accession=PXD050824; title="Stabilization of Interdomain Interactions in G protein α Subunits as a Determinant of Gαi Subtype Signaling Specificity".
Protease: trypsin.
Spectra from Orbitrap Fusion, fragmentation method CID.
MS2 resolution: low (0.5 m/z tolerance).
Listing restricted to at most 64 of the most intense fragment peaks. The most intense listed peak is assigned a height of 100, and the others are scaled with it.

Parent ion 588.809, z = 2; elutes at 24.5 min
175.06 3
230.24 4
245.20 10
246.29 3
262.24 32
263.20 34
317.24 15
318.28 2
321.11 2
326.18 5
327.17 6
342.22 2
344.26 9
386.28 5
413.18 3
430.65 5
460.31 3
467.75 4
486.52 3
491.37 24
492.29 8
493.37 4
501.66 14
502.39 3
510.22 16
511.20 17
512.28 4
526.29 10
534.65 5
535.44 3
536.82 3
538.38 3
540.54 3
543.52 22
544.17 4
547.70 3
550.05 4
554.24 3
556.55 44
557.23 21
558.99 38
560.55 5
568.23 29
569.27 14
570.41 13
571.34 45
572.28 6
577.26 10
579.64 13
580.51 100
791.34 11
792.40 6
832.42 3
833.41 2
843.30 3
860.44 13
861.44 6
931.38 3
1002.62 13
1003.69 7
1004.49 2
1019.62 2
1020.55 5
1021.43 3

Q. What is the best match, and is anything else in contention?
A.
- [+229.1629]-RANC[+57.0215]EAAR - fairly high

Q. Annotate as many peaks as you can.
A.
- 175.06: y1
- 317.24: y3
- 791.34: y7
- 386.28: b1
- 571.34: b3
- 860.44: b5
- 931.38: b6
- 1002.62: b7
- 554.24: b3-NH3
- 832.42: a5
- 579.64: parent-H2O^2
- 572.28: b3+i
- 792.40: y7+i
- 861.44: b5+i
- 1003.69: b7+i